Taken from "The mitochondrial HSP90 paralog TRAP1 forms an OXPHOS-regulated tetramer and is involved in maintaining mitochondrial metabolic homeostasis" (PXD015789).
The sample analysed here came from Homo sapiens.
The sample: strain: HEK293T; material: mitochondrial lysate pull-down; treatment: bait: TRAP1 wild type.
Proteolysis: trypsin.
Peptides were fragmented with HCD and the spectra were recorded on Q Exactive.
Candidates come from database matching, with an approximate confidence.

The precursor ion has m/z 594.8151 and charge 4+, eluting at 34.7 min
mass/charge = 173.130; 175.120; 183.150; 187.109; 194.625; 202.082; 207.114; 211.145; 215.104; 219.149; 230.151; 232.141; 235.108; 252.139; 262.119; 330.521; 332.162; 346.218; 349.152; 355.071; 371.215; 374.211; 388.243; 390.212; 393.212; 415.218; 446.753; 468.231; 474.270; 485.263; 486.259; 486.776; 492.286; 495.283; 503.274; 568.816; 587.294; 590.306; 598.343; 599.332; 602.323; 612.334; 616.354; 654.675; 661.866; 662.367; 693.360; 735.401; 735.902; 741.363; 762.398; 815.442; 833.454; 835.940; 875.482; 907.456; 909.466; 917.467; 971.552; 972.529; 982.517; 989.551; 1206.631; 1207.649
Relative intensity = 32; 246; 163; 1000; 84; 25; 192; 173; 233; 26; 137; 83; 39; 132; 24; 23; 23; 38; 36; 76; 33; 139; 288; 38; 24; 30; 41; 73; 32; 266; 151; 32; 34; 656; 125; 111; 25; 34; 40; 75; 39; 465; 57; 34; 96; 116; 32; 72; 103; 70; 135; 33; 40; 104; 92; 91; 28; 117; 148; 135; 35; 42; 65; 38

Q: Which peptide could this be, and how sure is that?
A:
1) DVVTKYSNFVSFPLYLN(deam)GRR: near certain, 99%

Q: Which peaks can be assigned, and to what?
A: 175.120 y1, 183.150 int. PL-CO, 187.109 a2, 194.625 y3++, 202.082 int. SN, 207.114 int. SF-CO, 211.145 int. PL, 215.104 b2, 230.151 int. TK, 235.108 int. SF, 252.139 y4++, 262.119 int. NF, 330.521 y8+++, 332.162 int. SFP, 349.152 int. SNF, 371.215 y3-NH3, 374.211 int. PLY, 388.243 y3, 390.212 y6++, 393.212 int. TKY, 415.218 b4, 446.753 y7++, 485.263 y4-H2O, 486.776 y8-NH3++, 492.286 int. VTKY, 495.283 y8++, 503.274 y4, 568.816 y9++, 590.306 p-H2O++++, 599.332 y5-NH3, 602.323 int. PLYLN(deam), 612.334 y10++, 616.354 y5, 654.675 y16+++, 661.866 y11++, 662.367 y11++ iso1, 735.401 y12++, 735.902 y12++ iso1, 762.398 y6-NH3, 835.940 y14++, 875.482 y7-NH3, 907.456 b8, 917.467 y15++, 972.529 y8-NH3, 989.551 y8, 1206.631 y10-NH3

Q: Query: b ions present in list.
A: b2, b4 and b8.

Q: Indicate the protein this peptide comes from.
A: Heat shock protein 75 kDa, mitochondrial (TRAP1, Q12931), residues 272 to 291.

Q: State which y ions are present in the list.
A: y1, y3, y4, y5, y6, y7, y8, y9, y10, y11, y12, y14, y15 and y16.